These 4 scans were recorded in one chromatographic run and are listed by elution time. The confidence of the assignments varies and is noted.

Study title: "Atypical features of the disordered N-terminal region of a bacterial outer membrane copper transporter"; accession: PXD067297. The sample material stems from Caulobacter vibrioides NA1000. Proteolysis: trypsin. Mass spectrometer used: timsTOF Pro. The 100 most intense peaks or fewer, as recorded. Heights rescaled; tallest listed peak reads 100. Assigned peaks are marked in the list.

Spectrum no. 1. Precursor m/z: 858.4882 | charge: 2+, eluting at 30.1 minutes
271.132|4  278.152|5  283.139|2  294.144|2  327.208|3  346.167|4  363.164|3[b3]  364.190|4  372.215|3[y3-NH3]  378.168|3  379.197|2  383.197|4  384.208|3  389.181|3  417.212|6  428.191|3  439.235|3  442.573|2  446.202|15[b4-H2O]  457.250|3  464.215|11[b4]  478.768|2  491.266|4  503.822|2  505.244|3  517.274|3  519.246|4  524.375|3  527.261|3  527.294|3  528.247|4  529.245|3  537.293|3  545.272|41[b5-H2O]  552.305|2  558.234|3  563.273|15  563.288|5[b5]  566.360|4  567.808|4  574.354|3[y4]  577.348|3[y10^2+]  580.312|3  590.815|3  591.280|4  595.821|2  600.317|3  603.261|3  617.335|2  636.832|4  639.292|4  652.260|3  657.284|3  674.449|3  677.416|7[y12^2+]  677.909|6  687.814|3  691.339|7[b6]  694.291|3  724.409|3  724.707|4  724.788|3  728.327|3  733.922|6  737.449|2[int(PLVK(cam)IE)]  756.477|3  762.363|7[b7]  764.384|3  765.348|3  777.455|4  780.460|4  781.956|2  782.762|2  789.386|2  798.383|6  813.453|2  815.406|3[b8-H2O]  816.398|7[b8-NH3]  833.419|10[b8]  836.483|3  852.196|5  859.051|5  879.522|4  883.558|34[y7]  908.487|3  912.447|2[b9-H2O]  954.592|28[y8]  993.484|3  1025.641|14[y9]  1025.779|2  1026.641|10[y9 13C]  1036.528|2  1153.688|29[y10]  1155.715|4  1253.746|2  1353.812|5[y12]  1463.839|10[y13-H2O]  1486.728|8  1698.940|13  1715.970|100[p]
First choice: YAQTVQAAPLVK(cam)IEK, 70% or another sequence or form, 30%

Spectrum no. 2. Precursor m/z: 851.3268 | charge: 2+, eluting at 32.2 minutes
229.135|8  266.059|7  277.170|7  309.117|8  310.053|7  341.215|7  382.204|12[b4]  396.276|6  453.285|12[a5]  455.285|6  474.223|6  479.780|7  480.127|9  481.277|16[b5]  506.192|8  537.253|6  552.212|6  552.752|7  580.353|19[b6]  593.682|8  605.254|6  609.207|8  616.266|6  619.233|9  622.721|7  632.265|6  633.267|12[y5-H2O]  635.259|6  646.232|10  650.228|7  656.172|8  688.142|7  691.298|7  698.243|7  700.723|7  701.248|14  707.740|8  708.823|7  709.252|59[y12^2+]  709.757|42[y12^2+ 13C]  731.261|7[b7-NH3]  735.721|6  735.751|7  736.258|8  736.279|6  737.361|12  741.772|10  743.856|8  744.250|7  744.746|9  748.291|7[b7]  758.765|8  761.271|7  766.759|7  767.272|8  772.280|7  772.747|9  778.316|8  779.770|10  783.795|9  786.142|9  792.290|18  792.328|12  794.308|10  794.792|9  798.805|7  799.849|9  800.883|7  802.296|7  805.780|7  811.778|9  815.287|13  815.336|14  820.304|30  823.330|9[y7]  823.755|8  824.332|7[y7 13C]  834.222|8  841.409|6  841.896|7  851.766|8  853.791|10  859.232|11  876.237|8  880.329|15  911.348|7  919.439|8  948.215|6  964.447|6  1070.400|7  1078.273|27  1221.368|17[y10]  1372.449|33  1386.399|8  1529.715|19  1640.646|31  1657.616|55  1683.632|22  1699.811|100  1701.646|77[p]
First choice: VANPVVDMDGDEMTR, carrying an iron(III) ion in place of three protons (+52.911 Da) at an undetermined site, 40% or another sequence or form, 60%

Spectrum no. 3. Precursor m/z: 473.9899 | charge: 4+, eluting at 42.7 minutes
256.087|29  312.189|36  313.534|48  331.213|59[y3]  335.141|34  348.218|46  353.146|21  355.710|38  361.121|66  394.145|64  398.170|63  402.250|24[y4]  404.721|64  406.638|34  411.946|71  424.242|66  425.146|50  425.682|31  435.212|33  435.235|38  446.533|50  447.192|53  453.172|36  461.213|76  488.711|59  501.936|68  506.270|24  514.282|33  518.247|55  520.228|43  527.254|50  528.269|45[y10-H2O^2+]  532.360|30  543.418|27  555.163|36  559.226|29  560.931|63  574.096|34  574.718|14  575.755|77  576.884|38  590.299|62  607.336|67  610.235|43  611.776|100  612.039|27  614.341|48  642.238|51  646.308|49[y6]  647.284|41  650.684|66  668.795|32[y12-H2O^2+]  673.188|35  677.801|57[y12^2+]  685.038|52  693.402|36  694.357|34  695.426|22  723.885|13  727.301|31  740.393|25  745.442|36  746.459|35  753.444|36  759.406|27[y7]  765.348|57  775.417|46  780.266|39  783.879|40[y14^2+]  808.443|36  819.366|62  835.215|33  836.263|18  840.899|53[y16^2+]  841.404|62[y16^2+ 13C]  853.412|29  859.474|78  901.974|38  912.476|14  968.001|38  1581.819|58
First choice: IVGGVLDQTNVLDEAGVR plus a calcium ion in place of two protons (+37.947 Da), site not determined, 40% or another sequence or form, 60%

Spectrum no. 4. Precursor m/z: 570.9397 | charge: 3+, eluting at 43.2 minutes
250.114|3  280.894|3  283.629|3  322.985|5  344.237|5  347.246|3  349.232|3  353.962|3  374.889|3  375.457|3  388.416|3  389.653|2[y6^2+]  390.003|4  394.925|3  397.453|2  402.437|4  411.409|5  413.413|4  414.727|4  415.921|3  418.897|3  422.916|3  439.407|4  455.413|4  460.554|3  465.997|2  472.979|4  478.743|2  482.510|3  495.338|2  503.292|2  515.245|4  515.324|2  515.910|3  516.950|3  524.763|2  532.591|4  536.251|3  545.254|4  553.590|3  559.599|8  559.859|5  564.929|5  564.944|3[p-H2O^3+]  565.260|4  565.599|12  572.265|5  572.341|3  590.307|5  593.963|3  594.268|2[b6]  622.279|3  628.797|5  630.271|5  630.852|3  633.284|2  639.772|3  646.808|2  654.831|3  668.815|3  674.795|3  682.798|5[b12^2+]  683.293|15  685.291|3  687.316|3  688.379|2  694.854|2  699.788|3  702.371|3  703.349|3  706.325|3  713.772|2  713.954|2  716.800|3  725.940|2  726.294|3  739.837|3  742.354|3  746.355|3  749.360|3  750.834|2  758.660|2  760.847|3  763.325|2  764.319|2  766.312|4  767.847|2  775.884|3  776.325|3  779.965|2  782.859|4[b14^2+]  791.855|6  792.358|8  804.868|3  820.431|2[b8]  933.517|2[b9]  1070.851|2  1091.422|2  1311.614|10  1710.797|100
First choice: DNGLHGLIIYDDLSK plus a potassium ion in place of a proton (+37.956 Da), site not determined, 30% or another sequence or form, 70%